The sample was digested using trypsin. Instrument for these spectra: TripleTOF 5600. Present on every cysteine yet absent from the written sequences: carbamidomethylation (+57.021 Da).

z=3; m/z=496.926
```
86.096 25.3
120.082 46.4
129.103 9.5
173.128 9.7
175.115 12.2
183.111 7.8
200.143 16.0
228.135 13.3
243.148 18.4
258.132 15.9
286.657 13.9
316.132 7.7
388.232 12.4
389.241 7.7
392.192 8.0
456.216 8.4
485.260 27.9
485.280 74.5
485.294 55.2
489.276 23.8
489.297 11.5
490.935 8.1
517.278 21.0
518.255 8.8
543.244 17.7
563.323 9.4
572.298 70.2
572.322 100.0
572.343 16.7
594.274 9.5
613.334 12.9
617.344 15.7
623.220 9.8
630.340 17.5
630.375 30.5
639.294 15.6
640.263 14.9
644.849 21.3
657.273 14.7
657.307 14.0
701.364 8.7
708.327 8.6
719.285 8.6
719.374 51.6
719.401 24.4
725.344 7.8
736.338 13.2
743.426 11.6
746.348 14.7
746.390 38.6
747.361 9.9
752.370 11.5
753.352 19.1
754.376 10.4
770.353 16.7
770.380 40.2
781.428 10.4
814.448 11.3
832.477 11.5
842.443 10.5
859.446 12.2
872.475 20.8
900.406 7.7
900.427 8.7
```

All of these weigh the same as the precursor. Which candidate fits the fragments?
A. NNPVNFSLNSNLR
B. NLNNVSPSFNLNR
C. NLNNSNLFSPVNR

Final answer: C, NLNNSNLFSPVNR. Looking at matched b and y ions, we get 1 for A, 3 for B and 13 for C.

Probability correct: 0.90
Annotation:
* 86.096 = immonium L/I
* 120.082 = immonium F
* 200.143 = a2
* 228.135 = b2
* 243.148 = y4²⁺
* 286.657 = y5²⁺
* 388.232 = y3
* 456.216 = b4
* 485.280 = y4
* 517.278 = y9²⁺
* 543.244 = b5
* 572.322 = y5
* 639.294 = b6-H2O
* 640.263 = b6-NH3
* 657.307 = b6
* 701.364 = y6-H2O
* 719.374 = y6
* 752.370 = b7-H2O
* 753.352 = b7-NH3
* 770.380 = b7
* 814.448 = y7-H2O
* 832.477 = y7
* 900.427 = b8-NH3